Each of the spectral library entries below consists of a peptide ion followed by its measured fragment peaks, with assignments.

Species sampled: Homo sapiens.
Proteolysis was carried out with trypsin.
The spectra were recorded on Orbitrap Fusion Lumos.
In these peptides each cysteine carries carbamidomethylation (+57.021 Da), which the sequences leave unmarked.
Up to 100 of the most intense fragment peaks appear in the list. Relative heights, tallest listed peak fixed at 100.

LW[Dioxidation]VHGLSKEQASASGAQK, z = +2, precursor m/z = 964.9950
1655.812; 5% (b(16) iso1) | 1654.811; 3% (b(16)) | 1597.821; 10% (y(16)) | 1526.764; 3% (b(14)) | 1498.756; 15% (y(15)) | 1439.732; 4% (b(13)) |
1368.693; 3% (b(12)) | 1363.687; 6% | 1361.700; 43% (y(14)) | 1344.678; 5% (y(14)-NH3) | 1343.686; 3% (y(14)-H2O) | 1323.674; 4% |
1304.671; 9% (y(13)) | 1281.650; 5% (b(11)) | 1215.595; 3% | 1210.619; 4% (b(10)) | 1195.620; 3% | 1191.591; 26% (y(12)) |
1174.565; 3% (y(12)-NH3) | 1173.571; 3% | 1108.572; 3% | 1104.564; 12% (y(11)) | 1087.538; 4% (y(11)-NH3) | 1009.509; 2% |
976.468; 16% (y(10)) | 959.469; 4% | 958.465; 3% (y(10)-H2O) | 956.485; 30% (precursor-NH3^2) | 955.992; 18% (precursor-H2O^2) | 953.521; 4% (b(8)) |
950.503; 4% | 947.470; 6% | 908.453; 4% (y(17)^2) | 901.453; 4% | 900.957; 3% | 891.945; 5% (b(17)^2) |
883.453; 8% | 879.469; 3% | 847.424; 9% (y(9)) | 830.395; 5% (y(9)-NH3) | 827.912; 3% (b(16)^2) | 825.423; 4% (b(7)) |
818.906; 3% (b(16)-H2O^2) | 818.411; 3% | 807.416; 2% (b(7)-H2O) | 799.416; 100% (y(16)^2) | 790.911; 12% (y(16)-NH3^2) | 790.415; 8% (y(16)-H2O^2) |
781.895; 8% | 749.883; 50% (y(15)^2) | 741.369; 6% (y(15)-NH3^2) | 740.887; 4% | 738.392; 11% (b(6)) | 733.393; 3% |
732.372; 4% | 726.366; 5% | 719.366; 13% (y(8)) | 710.396; 3% (a(6)) | 681.352; 10% (y(14)^2) | 662.336; 3% |
653.334; 3% | 648.329; 17% (y(7)) | 625.307; 8% (b(5)) | 622.365; 4% | 568.285; 10% (b(4)) | 561.298; 11% (y(6)) |
523.287; 3% | 494.271; 4% | 490.261; 20% (y(5)) | 476.260; 3% | 431.228; 6% (b(3)) | 407.239; 11% (internal-VHGL) |
403.230; 14% (y(4)) | 379.245; 4% | 346.208; 7% (y(3)) | 344.153; 4% (internal-SGAQ) | 332.159; 18% (b(2)) | 318.144; 6% (internal-W[Dioxidation]V) |
314.148; 7% (b(2)-H2O) | 308.171; 4% (internal-HGL) | 297.123; 9% | 294.156; 14% (internal-VHG) | 288.170; 6% | 275.171; 10% (y(2)) |
258.144; 14% (y(2)-NH3) | 257.160; 7% (y(2)-H2O) | 240.132; 3% | 239.148; 3% | 237.134; 28% (internal-VH) | 220.107; 6% |
219.074; 4% | 209.139; 9% (internal-VH-CO) | 195.088; 5% (internal-HG) | 178.338; 3% | 175.086; 4% | 166.060; 7% |
157.133; 9% | 147.113; 6% (y(1)) | 129.102; 6% (y(1)-H2O) | 110.071; 10% (immonium H)
Confidence: 90%